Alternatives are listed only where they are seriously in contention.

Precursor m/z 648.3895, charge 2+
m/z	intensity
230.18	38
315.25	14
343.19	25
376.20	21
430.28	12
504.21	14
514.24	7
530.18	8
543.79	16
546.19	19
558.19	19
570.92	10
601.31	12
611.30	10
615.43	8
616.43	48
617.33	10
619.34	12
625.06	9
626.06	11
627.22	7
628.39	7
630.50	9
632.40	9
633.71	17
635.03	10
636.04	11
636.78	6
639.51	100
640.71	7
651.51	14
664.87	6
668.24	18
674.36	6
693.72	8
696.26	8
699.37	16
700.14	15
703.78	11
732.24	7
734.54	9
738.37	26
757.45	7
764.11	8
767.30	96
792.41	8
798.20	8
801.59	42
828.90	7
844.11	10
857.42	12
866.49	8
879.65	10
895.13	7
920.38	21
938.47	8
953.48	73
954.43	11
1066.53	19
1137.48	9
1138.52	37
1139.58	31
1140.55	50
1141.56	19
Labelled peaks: 639.51 = precursor-H2O++, 953.48 = y(6), 738.37 = y(4), 343.19 = b(1), 376.20 = y(1), 920.38 = b(6), 558.19 = b(3), 504.21 = y(2), 315.25 = a(1), 430.28 = b(2), 954.43 = y(6) isotope, 792.41 = b(5), 866.49 = y(5)
Suggested sequence: [+229.1629]-ISQSFQK[+229.1629], probability 99%
Mods: a TMT 6/10/11-plex tag on the N-terminus and a TMT 6/10/11-plex tag on K7 | Chemical formula: C53[13C]8H100N12[15N]2O16 | Calculated mass: 1294.7651 Da | Share of listed intensity explained: 31% | Bond coverage: 5 of 6 | Neutral mass: 1294.764 Da | Order taken from the database: S4-F5

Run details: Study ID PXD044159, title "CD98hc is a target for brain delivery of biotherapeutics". The sample material stems from Homo sapiens. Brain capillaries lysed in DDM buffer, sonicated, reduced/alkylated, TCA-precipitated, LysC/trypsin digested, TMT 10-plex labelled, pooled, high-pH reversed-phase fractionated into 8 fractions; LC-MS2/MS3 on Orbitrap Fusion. Protease: trypsin. The spectra come from Orbitrap Fusion, and fragmentation was by CID. The fragment scans are low resolution (about ±0.5 m/z).